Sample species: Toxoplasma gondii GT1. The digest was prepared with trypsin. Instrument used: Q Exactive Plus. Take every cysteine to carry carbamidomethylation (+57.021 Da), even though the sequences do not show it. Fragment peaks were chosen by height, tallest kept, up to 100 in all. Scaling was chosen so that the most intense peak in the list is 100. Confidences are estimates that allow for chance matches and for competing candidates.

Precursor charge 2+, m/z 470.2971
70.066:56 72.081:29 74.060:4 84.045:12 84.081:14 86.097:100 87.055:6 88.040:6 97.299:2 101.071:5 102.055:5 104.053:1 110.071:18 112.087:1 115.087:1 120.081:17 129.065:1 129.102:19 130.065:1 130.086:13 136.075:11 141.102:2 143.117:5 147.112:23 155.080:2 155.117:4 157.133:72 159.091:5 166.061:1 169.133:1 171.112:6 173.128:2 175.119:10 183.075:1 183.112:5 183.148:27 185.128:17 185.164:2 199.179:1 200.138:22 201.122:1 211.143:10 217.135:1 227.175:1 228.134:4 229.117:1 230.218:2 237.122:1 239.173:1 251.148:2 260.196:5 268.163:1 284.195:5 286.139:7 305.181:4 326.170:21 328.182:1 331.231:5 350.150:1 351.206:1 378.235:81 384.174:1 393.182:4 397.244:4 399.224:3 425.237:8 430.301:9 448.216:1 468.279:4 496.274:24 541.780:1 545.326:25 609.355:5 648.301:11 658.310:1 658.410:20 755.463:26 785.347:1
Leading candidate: ALPLDVAIK [very high]
Modified residues: none
Chemical formula: C44H78N10O12
Theoretical neutral mass: 938.5801 Da
Error: -0.4 ppm
Share of listed intensity explained: 77%
Species: Toxoplasma gondii
Interpreted peaks:
147.112 → y1
260.196 → y2
331.231 → y3
430.301 → y4
545.326 → y5
658.410 → y6
755.463 → y7
378.235 → y7 2+
185.128 → b2
609.355 → b6
129.102 → y1-H2O
130.086 → y1-NH3
157.133 → a2
143.117 → internal VA-CO
171.112 → internal VA
183.148 → internal LP-CO
201.122 → internal LD-CO
211.143 → internal LP
229.117 → internal LD
284.195 → internal VAI
286.139 → internal DVA
326.170 → internal PLD
399.224 → internal LDVA
425.237 → internal PLDV
496.274 → internal PLDVA
70.066 → P immonium
72.081 → V immonium
84.081 → K-NH3 immonium
86.097 → L/I immonium
88.040 → D immonium